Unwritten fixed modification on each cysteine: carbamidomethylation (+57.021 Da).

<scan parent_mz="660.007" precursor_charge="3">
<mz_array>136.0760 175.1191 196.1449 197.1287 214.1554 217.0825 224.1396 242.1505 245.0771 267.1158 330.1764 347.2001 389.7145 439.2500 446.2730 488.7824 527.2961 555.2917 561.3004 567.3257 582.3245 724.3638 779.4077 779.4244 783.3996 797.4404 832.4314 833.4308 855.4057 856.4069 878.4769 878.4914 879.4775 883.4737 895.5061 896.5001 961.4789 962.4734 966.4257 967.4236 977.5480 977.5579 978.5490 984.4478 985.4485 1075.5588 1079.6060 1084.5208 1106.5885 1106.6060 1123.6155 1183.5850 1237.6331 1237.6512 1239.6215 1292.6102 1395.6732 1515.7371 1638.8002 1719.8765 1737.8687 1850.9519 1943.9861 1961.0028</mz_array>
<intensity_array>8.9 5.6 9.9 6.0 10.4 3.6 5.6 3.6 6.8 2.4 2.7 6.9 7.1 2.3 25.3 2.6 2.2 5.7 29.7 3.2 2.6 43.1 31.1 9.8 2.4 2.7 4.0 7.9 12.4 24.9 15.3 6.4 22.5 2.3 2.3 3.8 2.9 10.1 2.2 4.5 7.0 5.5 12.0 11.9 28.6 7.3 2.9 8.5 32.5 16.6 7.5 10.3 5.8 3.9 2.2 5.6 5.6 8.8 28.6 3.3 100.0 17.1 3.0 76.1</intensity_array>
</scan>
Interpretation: QLVSRPDVVEMYDVTAR - 0.99
Calculated mass: 1976.9990 Da
Matched intensity: 36%
Bonds covered: 8 of 16
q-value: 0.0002
Order not shown by the fragments: Q1-L2, V3-V8, V14-A16
What each peak is: y1 (175.1191) | y4 (446.2730) | y5 (561.3004) | y6 (724.3638) | y7 (855.4057) | y8 (984.4478) | b2 (242.1505) | b8 (895.5061) | b10 (1123.6155) | y3-NH3 (330.1764) | y8-NH3 (967.4236) | b2-H2O (224.1396) | b5-NH3 (567.3257) | b7-NH3 (779.4077) | b7-H2O^2 (389.7145) | b8-NH3 (878.4769) | b8-H2O^2 (439.2500) | b9-NH3 (977.5480) | b9-H2O^2 (488.7824) | b10-NH3 (1106.5885) | b11-NH3 (1237.6331) | a2 (214.1554) | imm(Y) (136.0760)

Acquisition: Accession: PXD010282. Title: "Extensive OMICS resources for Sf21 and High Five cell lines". Species in the dataset: Spodoptera frugiperda and Trichoplusia ni. The proteins underwent trypsin digestion. Fragment m/z values are singly charged equivalents where a charge could be assigned, and as recorded otherwise.